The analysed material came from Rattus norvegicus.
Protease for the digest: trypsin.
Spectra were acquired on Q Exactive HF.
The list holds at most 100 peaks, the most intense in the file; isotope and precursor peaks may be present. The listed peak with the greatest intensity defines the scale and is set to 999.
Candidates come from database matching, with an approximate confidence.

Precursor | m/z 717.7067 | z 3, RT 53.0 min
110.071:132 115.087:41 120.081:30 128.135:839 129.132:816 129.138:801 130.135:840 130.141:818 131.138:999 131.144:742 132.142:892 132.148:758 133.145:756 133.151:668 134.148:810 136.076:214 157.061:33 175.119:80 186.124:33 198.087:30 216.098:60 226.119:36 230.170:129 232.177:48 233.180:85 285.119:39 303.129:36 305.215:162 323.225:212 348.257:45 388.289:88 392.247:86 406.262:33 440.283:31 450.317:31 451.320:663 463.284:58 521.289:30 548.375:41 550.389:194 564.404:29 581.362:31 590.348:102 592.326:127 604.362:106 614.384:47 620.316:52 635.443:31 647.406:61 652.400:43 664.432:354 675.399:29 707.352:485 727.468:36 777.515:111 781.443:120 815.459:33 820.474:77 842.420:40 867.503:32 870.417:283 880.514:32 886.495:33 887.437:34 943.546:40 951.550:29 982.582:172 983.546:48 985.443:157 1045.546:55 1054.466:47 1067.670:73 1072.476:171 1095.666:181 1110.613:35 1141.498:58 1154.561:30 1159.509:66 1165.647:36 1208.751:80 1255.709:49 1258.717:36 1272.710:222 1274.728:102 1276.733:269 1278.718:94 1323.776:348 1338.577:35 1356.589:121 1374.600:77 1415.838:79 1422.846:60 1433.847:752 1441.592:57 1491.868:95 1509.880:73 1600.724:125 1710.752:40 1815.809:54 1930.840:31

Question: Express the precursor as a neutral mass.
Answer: Evaluating 3 × (m/z − 1.00728) gives 2150.098 Da.

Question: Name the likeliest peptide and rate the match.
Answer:
1. (tmtpro)-SAEDYN(deam)SSNTLNVK(tmtpro) (firm, 99%)

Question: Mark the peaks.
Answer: 131.138 reporter, 132.142 reporter, 130.135 reporter, 128.135 reporter, 130.141 reporter, 129.132 reporter, 134.148 reporter, 129.138 reporter, 132.148 reporter, 133.145 reporter, 131.144 reporter, 133.151 reporter, 451.320 y(1), 707.352 b(4), 664.432 y(3), 870.417 b(5), 136.076 immonium Y, 550.389 y(2), 1072.476 b(7), 305.215 whole tag, 985.443 b(6), 592.326 b(3), 1356.589 b(10)-H2O, 777.515 y(4), 392.247 b(1), 1374.600 b(10), 1159.509 b(8), 647.406 y(3)-NH3, 463.284 b(2), 1141.498 b(8)-H2O, 1054.466 b(7)-H2O, 842.420 a(5), 285.119 int(SNT-H2O), 303.129 int(SNT)

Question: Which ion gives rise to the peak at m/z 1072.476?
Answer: For m/z 1072.476, the assignment is b(7): the first 7 residues (SAEDYNS), charge 1+.

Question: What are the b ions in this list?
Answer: b1, b2, b3, b4, b5, b6, b7, b8 and b10.

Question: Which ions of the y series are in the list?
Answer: y1, y2, y3 and y4.